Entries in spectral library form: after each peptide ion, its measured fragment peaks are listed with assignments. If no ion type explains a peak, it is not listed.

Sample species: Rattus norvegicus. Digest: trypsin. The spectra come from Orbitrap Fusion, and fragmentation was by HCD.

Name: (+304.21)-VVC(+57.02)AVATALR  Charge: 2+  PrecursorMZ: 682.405
158.092(18%) (y1-NH3)
175.119(100%) (y1)
271.176(20%) (y2-NH3)
288.203(9%) (y2)
305.214(39%) (whole tag)
331.143(33%) (internal VC(+57.02)A)
342.214(16%) (y3-NH3)
359.240(14%) (y3)
376.288(45%) (a1)
402.180(7%) (internal C(+57.02)AVA)
404.283(88%) (b1)
430.212(14%) (internal VC(+57.02)AV)
443.261(8%) (y4-NH3)
460.288(14%) (y4)
503.351(31%) (b2)
514.299(6%) (y5-NH3)
531.325(14%) (y5)
630.393(10%) (y6)
663.382(22%) (b3)
673.401(6%) (precursor-H2O++)
701.430(20%) (y7)
734.419(73%) (b4)
833.487(33%) (b5)
861.461(34%) (y8)
904.524(22%) (b6)
960.529(65%) (y9)
987.562(6%) (b7-H2O)
1005.571(11%) (b7)
1058.598(7%) (b8-H2O)
Posterior probability: 99%

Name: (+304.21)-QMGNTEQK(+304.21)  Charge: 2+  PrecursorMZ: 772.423
305.214(15%) (whole tag)
433.273(11%) (b1)
451.320(24%) (y1)
564.313(4%) (b2)
579.381(6%) (y2)
690.417(4%) (y3-H2O)
708.428(100%) (y3)
735.378(5%) (b4)
Posterior probability: 95%

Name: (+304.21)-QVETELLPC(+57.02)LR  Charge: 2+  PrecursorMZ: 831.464
158.092(7%) (y1-NH3)
175.119(60%) (y1)
230.096(12%) (internal PC(+57.02)-CO)
258.091(46%) (internal PC(+57.02))
271.176(9%) (y2-NH3)
288.203(17%) (y2)
305.214(36%) (whole tag)
371.175(23%) (internal LPC(+57.02))
405.278(30%) (a1)
431.207(11%) (y3-NH3)
433.273(100%) (b1)
504.346(12%) (a2)
528.260(77%) (y4-NH3)
532.341(33%) (b2)
545.286(69%) (y4)
641.343(10%) (y5-NH3)
658.370(24%) (y5)
661.384(31%) (b3)
762.432(14%) (b4)
771.454(45%) (y6)
822.952(14%) (precursor-NH3++)
863.478(8%) (a5)
891.474(60%) (b5)
900.497(16%) (y7)
976.564(7%) (a6)
1001.544(57%) (y8)
1004.558(57%) (b6)
1117.641(26%) (b7)
1130.586(35%) (y9)
1229.655(48%) (y10)
Posterior probability: 99%

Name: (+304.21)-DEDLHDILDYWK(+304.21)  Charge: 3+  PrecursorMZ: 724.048
136.076(2%) (imm Y)
159.091(2%) (imm W)
201.123(3%) (internal DL-CO)
223.155(1%) (internal LH-CO)
229.118(2%) (internal DL)
251.150(6%) (internal LH)
253.093(18%) (internal HD)
305.214(3%) (whole tag)
366.177(12%) (internal DLH)
420.241(6%) (b1)
448.725(1%) (b5-H2O++)
451.320(28%) (y1)
457.229(2%) (internal DILD)
457.730(19%) (b5++)
481.203(1%) (internal DLHD)
506.238(3%) (b6-H2O++)
515.244(100%) (b6++)
549.284(4%) (b2)
571.786(9%) (b7++)
628.327(2%) (b8++)
628.829(2%) (b8++ isotope)
637.398(20%) (y2)
664.310(48%) (b3)
676.835(1%) (b9-H2O++)
685.841(7%) (b9++)
686.342(8%) (b9++ isotope)
749.400(6%) (a4)
777.394(42%) (b4)
800.462(12%) (y3)
915.488(8%) (y4)
1028.572(4%) (y5)
1029.480(3%) (b6)
1141.655(1%) (y6)
1142.661(2%) (y6 isotope)
Posterior probability: 99%

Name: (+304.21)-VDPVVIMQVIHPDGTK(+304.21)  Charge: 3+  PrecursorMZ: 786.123
169.133(4%) (internal PV-CO)
197.128(6%) (internal PV)
200.139(4%) (internal QV-CO)
217.137(5%) (internal IM-CO)
223.155(5%) (internal IH-CO)
228.134(5%) (internal QV)
235.119(9%) (internal HP)
245.132(5%) (internal IM)
251.150(9%) (internal IH)
260.106(20%) (internal MQ)
296.197(10%) (internal PVV)
305.214(15%) (whole tag)
312.155(7%) (internal DPV)
359.175(8%) (internal MQV)
373.190(12%) (internal IMQ)
376.288(11%) (a1)
404.283(29%) (b1)
409.281(5%) (internal PVVI)
411.223(6%) (internal DPVV)
411.238(10%) (y5++)
451.320(22%) (y1)
470.762(13%) (y6-H2O++)
472.259(8%) (internal VIMQ)
479.767(9%) (y6++)
519.310(84%) (b2)
552.367(4%) (y2)
609.389(50%) (y3)
616.362(10%) (b3)
668.380(4%) (internal PVVIMQ)
687.435(8%) (a4)
715.430(54%) (b4)
724.416(20%) (y4)
803.458(6%) (y5-H2O)
814.499(77%) (b5)
821.469(100%) (y5)
927.583(36%) (b6)
940.516(7%) (y6-H2O)
958.527(11%) (y6)
1058.623(13%) (b7)
1071.611(6%) (y7)
1186.682(9%) (b8)
1285.751(7%) (b9)
Posterior probability: 99%

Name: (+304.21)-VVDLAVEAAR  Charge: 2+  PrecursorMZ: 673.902
158.092(16%) (y1-NH3)
175.119(59%) (y1)
229.129(9%) (y2-NH3)
246.156(6%) (y2)
300.155(10%) (internal DLA)
300.166(6%) (y3-NH3)
305.214(28%) (whole tag)
317.193(46%) (y3)
376.288(19%) (a1)
399.224(8%) (internal VDLA)
404.283(32%) (b1)
429.209(5%) (y4-NH3)
446.236(5%) (y4)
503.351(11%) (b2)
545.303(5%) (y5)
616.341(10%) (y6)
618.378(39%) (b3)
729.425(100%) (y7)
731.462(22%) (b4)
802.499(40%) (b5)
827.425(5%) (y8-NH3)
844.451(14%) (y8)
901.567(11%) (b6)
943.520(23%) (y9)
1030.609(7%) (b7)
Posterior probability: 99%